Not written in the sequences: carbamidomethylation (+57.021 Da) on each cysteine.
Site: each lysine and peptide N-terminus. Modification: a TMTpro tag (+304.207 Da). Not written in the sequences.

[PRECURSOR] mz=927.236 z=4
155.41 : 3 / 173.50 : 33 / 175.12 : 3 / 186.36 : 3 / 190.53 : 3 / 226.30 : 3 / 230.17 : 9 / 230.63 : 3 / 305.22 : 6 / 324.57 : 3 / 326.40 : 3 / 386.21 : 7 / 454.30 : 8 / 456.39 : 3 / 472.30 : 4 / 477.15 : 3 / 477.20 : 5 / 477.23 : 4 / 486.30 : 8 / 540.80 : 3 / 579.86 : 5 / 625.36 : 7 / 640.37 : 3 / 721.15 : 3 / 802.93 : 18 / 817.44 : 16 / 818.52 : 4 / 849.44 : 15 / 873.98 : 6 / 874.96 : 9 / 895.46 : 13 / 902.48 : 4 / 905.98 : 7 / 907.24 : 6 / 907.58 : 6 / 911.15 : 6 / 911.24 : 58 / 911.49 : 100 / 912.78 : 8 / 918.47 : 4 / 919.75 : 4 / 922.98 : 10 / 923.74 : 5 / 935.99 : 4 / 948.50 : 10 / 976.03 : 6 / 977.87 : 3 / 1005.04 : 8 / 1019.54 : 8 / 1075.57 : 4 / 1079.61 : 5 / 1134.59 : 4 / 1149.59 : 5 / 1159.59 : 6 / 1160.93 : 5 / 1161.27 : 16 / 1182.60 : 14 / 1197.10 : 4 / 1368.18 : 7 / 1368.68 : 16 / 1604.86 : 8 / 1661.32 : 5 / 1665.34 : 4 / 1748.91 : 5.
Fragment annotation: 175.12: y1 | 305.22: whole tag | 386.21: y3 | 486.30: b3++ | 625.36: y9++ | 640.37: b7++ | 802.93: y12++ | 818.52: y4 | 849.44: b11++ | 874.96: y14++ | 905.98: b12++ | 907.58: b3-CH4SO | 911.24: parent-CH4SO++++ | 911.49: parent-CH4SO++++ M+1 | 922.98: parent-NH3++++ | 948.50: y15++ | 1005.04: y16++ | 1079.61: y7 | 1149.59: y19++ | 1368.18: y24++ | 1368.68: y24++ M+1 | 1604.86: y12 | 1748.91: y14
First choice: SM(ox)KPPGGESSDLFGSPEEGISSSKPNR
Match confidence: very likely
Modified residues: oxidation on M2; Intensity explained: 56%; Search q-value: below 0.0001; Residues whose order the peaks leave open: S1-K3, P4-G7, S9-D11, G14-S15, P16-E18, G19-I20, P25-N26

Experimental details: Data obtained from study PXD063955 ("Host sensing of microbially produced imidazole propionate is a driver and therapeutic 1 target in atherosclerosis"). The biological material was derived from Mus musculus. For digestion, trypsin was used. Instrument: Orbitrap Fusion; fragmentation: HCD.